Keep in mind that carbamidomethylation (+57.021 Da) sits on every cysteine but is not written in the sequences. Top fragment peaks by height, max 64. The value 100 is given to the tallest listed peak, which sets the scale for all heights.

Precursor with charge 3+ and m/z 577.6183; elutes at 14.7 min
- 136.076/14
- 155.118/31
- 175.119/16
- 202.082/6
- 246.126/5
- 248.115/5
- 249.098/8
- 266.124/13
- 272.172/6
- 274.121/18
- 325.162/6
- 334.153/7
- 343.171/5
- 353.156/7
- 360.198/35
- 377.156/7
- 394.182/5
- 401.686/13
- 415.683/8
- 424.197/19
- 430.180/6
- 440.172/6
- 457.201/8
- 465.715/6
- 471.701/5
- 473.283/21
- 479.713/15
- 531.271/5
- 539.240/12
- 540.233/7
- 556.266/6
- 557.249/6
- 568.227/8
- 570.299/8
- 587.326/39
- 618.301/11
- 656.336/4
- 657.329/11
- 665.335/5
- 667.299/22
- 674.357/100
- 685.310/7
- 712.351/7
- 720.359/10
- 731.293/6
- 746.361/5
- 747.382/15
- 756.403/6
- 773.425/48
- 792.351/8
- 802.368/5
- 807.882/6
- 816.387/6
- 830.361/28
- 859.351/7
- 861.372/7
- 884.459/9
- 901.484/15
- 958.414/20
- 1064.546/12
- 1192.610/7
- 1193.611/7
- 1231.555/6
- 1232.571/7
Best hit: (carb)-VMQHQYQVSNLGQR (confidence 0.99)
Mods: carbamylation on the N-terminus
Error: +0.7 ppm
Matched intensity: 67%
Backbone bonds with an ion: 11 of 13
Protein match: Integrin alpha-M (ITGAM, P11215)
Position in protein: 950-963
Measured neutral mass: 1729.833 Da
Marked peaks: 674.357 is y6; 773.425 is y7; 587.326 is y5; 360.198 is y3; 830.361 is b6; 667.299 is b5; 473.283 is y4; 958.414 is b7; 274.121 is b2; 175.119 is y1; 479.713 is b7++; 901.484 is y8; 136.076 is imm Y; 266.124 is QH internal; 539.240 is b4; 1064.546 is y9; 657.329 is y6-NH3; 720.359 is y12-H2O++; 884.459 is y8-NH3; 570.299 is y5-NH3; 415.683 is b6++; 334.153 is b5++; 1193.611 is y10 M+1; 1192.610 is y10; 557.249 is QHQY internal; 756.403 is y7-NH3; 202.082 is SN internal; 394.182 is QHQ internal; 246.126 is a2; 802.368 is a6; 665.335 is y11++; 343.171 is y3-NH3

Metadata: The sample comes from Homo sapiens. Recorded for this sample: material: extracellular vesicles from monocyte-derived macrophages. Cleavage enzyme: trypsin. Ion dissociation was performed by HCD.